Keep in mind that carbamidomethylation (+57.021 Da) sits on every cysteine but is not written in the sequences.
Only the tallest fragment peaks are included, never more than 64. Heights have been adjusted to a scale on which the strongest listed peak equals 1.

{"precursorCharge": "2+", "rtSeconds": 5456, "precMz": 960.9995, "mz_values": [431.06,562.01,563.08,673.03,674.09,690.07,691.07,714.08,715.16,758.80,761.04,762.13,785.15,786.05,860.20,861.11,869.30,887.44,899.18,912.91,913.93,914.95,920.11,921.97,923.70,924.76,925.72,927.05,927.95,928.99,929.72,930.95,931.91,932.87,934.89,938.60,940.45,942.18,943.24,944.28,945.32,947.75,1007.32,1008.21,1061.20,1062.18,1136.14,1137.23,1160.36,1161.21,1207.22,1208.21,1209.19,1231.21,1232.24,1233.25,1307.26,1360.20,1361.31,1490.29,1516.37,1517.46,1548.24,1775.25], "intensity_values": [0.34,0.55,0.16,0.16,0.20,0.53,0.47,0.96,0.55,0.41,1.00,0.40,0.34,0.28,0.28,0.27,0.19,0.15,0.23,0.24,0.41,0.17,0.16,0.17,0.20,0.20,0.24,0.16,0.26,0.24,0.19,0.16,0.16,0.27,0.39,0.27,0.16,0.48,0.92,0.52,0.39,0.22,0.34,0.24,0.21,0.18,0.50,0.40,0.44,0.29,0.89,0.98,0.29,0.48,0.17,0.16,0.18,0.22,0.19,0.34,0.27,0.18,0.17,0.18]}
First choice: AAFDPLVAEFVAQMGQVK (almost certain, 99%)
PTMs: none; Monoisotopic mass: 1919.9815 Da; Share of listed intensity explained: 50%; Cleavages seen: 9 of 17; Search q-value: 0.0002; Observed mass: 1919.984 Da; Order not shown by the fragments: A1-D4, P5-V7, G15-K18
Peak assignments: y7 761.04, b7 714.08, y11 1207.22, b7 isotope 715.16, y5 562.01, y6 690.07, y10 1136.14, b12 1231.21, b11 1160.36, y14++ 758.80, y10 isotope 1137.23, y7 isotope 762.13, y9 1007.32, y4 431.06, b8 785.15, b14 1490.29, b11 isotope 1161.21, y8 860.20, y14 1516.37, y9 isotope 1008.21, b10 1061.20, y14 isotope 1517.46, b10 isotope 1062.18, b12 isotope 1232.24, y6-NH3 673.03, y5 isotope 563.08

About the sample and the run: The proteins underwent trypsin digestion. Fragmentation technique: CID. MS2 resolution: low (0.5 m/z tolerance).